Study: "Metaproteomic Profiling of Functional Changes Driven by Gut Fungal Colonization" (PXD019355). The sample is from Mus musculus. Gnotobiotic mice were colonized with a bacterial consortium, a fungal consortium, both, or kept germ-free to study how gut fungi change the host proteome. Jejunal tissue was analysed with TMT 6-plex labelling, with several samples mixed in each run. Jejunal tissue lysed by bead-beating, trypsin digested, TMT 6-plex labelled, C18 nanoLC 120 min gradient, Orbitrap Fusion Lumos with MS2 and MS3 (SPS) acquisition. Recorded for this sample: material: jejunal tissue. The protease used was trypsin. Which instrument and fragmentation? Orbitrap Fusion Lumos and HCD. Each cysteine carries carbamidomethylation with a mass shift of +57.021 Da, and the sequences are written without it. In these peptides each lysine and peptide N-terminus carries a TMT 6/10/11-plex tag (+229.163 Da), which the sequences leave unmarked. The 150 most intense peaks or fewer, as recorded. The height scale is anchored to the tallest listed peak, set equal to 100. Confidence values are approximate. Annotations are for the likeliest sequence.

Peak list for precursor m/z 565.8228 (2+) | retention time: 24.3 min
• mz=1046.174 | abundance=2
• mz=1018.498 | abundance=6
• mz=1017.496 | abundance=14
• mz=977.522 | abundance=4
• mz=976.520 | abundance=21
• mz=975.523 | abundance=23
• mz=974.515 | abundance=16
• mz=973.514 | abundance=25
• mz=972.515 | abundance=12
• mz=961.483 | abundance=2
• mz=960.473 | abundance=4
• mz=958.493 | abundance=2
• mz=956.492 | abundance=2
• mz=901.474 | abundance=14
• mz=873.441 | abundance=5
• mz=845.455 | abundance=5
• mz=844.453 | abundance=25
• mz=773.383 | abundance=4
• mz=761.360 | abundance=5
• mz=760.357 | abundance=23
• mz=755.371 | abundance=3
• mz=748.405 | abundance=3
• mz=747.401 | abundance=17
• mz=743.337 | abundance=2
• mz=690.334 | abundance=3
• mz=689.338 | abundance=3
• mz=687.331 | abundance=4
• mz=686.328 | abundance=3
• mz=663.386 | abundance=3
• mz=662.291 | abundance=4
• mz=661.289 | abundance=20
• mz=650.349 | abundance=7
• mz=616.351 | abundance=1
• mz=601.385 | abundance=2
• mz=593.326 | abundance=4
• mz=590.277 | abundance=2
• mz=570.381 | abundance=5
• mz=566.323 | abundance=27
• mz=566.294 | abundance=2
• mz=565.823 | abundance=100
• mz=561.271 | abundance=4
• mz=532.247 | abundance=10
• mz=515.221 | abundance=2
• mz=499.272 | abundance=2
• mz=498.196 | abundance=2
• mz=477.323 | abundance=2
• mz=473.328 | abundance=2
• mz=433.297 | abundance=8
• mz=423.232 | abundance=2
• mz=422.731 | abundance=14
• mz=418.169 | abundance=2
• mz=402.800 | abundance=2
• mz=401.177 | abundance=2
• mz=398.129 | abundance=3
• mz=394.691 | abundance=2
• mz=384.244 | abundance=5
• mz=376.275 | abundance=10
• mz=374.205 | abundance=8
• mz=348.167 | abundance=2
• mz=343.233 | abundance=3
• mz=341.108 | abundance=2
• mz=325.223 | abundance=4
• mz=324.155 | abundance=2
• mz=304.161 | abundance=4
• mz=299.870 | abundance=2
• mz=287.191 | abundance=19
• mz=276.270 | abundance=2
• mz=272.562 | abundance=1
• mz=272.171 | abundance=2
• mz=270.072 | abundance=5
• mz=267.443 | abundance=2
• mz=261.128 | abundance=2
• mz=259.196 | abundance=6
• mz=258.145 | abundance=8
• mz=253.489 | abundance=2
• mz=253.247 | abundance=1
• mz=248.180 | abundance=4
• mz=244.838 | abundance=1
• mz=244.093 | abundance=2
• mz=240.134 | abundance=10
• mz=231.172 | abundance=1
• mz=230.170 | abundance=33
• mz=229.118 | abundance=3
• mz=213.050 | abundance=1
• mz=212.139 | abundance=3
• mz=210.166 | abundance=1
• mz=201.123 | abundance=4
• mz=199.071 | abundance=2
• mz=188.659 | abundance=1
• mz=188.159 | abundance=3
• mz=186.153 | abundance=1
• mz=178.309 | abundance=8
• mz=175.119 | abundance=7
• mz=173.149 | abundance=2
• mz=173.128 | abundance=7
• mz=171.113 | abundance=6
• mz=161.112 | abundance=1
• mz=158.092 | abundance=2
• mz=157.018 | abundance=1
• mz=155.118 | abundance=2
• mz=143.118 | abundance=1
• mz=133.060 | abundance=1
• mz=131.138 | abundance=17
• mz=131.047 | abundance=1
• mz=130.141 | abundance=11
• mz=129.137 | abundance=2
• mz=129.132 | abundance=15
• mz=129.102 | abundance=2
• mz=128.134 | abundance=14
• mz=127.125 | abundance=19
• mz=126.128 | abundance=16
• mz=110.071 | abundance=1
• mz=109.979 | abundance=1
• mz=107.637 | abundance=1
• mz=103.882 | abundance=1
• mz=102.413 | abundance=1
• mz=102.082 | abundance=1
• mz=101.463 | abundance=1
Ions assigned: y1 (376.275); y2 (433.297); y3 (593.326); y4 (650.349); y5 (747.401); y5 2+ (374.205); y6 (844.453); y6 2+ (422.731); b1 (287.191); b2 (384.244); b6 (755.371); a1 (259.196); precursor 2+ (565.823); whole tag (230.170); tag reporter (126.128); tag reporter (127.125); tag reporter (128.134); tag reporter (129.132); tag reporter (129.137); tag reporter (130.141); tag reporter (131.138); whole tag M+1 (231.172); y6 2+ M+1 (423.232); precursor 2+ M+1 (566.323); y5 M+1 (748.405); y6 M+1 (845.455)
Call: GPPGCGK
Conf.: 0.99
Not ruled out: none close
Modifications: only the fixed ones
Molecular formula: C43[13C]8H85N11[15N]2O13S
Mass error: -0.8 ppm
Intensity explained: 49%
Backbone bonds with an ion: 6 of 6
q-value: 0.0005
Measured neutral mass: 1129.631 Da
Cleavage: one end was not made by the enzyme